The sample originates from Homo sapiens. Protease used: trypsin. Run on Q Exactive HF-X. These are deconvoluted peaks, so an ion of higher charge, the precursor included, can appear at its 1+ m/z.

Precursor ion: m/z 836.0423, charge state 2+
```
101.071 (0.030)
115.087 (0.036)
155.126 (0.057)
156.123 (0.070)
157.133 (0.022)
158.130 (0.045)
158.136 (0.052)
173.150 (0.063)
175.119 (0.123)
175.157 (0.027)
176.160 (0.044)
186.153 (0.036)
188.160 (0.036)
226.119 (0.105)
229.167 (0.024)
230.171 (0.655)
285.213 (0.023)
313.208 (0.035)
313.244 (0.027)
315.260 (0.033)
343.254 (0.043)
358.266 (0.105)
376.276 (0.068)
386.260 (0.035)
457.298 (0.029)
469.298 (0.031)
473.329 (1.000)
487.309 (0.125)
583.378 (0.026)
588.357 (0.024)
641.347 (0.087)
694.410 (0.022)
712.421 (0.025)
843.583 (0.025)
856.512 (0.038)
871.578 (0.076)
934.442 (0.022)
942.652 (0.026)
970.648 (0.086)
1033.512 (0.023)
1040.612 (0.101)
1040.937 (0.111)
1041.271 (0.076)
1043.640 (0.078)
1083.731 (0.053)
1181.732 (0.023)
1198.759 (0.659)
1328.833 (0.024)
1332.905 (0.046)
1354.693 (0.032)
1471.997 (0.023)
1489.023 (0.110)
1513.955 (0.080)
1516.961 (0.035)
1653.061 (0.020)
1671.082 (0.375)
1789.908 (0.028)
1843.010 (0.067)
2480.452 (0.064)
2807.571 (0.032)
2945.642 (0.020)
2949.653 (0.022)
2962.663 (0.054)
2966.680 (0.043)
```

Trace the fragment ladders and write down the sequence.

With a charge of 2+, the precursor at m/z 836.0423 amounts to 1670.070 Da as a neutral molecule.

y fragments, read from the C-terminus, starting with one water and one proton (19.018):
y1 376.276: +357.258 = K(+229.16)
y2 473.329: +97.053 = P
y3 588.357: +115.028 = D
y ion 1328.833: +740.476 = a gap, left open
Interval from the last y ion to the full peptide (MH+): 342.24 = L/I with the terminal +229.16

b fragments, read from the N-terminus, starting with one proton (1.007):
b1 343.254: +342.247 = L/I with the terminal +229.16
b2 457.298: +114.044 = N
b4 871.578: +414.280 = a gap that may be G + K(+229.16) (this step gives no order)
b5 970.648: +99.070 = V
b6 1083.731: +113.083 = L/I
b7 1198.759: +115.028 = D
From the final b ion to the full peptide (MH+, water subtracted): 454.31 = a gap that may be K(+229.16) + P (this step gives no order)

These singly charged ions give only part of the sequence: (tmt)-LN[414.280 Da]VLDPK(tmt). L stands for leucine or isoleucine, which have the same mass.

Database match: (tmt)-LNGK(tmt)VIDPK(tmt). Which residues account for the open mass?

414.280 = GK(tmt) (calculated 414.279)
Calculated mass 1670.070 Da; observed 1670.070 Da.

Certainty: confident, 99%
Interpreted peaks: y1 at 376.276 | y2 at 473.329 | y3 at 588.357 | y8 at 1328.833 | b1 at 343.254 | b2 at 457.298 | b4 at 871.578 | b5 at 970.648 | b6 at 1083.731 | b7 at 1198.759 | y1-H2O at 358.266 | b7-NH3 at 1181.732 | a1 at 315.260 | a4 at 843.583 | a5 at 942.652 | prec at 1671.082 | whole tag at 230.171